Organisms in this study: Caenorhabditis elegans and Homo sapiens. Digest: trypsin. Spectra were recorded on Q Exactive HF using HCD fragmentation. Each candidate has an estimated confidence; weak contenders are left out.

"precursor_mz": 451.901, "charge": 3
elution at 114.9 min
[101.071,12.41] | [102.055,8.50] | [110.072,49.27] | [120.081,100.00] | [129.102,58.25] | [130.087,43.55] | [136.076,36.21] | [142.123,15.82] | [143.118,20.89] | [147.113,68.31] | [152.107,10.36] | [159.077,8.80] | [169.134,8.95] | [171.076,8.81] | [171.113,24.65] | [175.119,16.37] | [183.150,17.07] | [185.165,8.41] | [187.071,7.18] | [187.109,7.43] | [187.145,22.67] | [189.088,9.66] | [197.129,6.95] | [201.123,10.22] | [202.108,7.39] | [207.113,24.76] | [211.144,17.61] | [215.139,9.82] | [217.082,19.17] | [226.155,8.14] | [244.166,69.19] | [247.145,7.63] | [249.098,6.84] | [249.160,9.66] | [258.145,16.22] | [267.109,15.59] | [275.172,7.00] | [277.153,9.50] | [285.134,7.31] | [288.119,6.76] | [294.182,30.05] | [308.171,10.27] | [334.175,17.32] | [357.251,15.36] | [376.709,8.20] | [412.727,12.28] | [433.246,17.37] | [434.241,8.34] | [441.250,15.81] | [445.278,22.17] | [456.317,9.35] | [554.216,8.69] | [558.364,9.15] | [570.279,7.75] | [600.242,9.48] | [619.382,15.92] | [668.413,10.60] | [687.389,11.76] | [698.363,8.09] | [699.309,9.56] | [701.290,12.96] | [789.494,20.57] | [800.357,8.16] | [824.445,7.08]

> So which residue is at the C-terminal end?
K, that is, lysine.

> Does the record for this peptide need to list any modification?
Modifications to report: none.

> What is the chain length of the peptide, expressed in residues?
Residues: 11.

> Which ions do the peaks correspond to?
mz,ion
147.113,y1
294.182,y2
441.250,y3
687.389,y5
824.445,y6
412.727,y6++
570.279,y9++
215.139,b2
129.102,y1-H2O
130.087,y1-NH3
277.153,y2-NH3
197.129,b2-H2O
187.145,a2
288.119,int(TDA)
102.055,imm. E
110.072,imm. H
120.081,imm. F

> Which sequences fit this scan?
LTDAEHFVFFK (0.99)
Probably mixed in: GLHLYNVLGIQK (3+, m/z 452.27): b2 171.113, y2 275.172, b3 308.171, y4 445.278, y5 558.364, b6 698.363